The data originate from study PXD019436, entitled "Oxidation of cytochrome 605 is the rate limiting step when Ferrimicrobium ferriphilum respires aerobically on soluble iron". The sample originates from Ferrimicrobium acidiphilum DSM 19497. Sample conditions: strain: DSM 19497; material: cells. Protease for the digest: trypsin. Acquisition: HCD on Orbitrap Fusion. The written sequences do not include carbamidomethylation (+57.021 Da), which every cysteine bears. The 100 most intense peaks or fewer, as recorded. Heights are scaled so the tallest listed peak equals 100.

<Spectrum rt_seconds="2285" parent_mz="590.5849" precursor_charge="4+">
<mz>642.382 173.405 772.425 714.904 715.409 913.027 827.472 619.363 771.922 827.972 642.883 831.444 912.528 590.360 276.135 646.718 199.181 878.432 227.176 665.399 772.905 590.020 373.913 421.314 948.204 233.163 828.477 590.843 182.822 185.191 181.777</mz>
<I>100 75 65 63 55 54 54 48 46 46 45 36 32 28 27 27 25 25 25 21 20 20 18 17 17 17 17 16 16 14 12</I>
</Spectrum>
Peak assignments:
619.363  y5
831.444  y7
642.382  y11++
827.472  y15++
912.528  y17++
276.135  b2
878.432  b8
665.399  internal PVKKPD
642.883  y11++ M+1
827.972  y15++ M+1
828.477  y15++ M+2
913.027  y17++ M+1
Top candidate: FQFLGIGDVVPVKKPDPAIYR, 90%
PTMs: none
Molecular formula: C113H175N27O28
Calculated mass: 2358.3100 Da
Mass error: +0.2 ppm
Cleavages seen: 7 of 20
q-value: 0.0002
Measured neutral mass: 2358.310 Da
Stretches of unproven order: F1-Q2, F3-L4, G5-I6, G7-D8, P11-K14, P15-D16, P17-R21